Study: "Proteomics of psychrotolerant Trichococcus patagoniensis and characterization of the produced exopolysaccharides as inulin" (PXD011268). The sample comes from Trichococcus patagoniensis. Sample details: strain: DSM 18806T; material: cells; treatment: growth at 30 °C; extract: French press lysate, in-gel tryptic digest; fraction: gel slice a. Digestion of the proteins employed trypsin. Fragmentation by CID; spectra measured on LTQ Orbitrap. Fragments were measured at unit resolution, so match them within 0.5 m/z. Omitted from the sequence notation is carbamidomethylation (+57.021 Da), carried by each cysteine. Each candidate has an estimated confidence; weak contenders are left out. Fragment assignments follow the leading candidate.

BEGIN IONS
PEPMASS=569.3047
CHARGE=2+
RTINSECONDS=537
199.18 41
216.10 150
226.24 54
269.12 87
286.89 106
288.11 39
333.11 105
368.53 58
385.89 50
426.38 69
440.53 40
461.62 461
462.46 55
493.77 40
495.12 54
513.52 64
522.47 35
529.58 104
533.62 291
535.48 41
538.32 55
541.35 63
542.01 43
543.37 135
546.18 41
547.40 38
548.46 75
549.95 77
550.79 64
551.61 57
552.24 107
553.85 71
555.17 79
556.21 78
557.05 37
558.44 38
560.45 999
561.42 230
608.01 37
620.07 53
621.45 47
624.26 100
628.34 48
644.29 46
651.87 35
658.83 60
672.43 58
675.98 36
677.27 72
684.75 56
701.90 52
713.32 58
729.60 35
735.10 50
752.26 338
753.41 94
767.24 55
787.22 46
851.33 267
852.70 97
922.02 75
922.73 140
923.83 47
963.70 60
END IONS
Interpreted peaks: y3 +GTR at 333.11 | y5 +YK at 624.26 | y6 +Q at 752.26 | y7 +V at 851.33 | y8 +A at 922.73 | y8++ at 461.62 | b2 +NT at 216.10 | b3 +A at 286.89 | b6 +VQY at 677.27 | b3-H2O at 269.12 | precursor-H2O++ at 560.45 | y6 isotope at 753.41 | y8 isotope at 923.83
Top candidate: NTAVQYKGTR
Match confidence: 99%
Chemical formula: C48H80N16O16
Calculated mass: 1136.5938 Da
Explained intensity: 47%
Bonds covered: 6 of 9
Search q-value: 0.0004
Protein: Large ribosomal subunit assembly factor BipA (bipA, A0A2T5IRC9)
Location: 62-71
Organism: Trichococcus patagoniensis
Residues the ladder does not order: N1-T2, G8-R10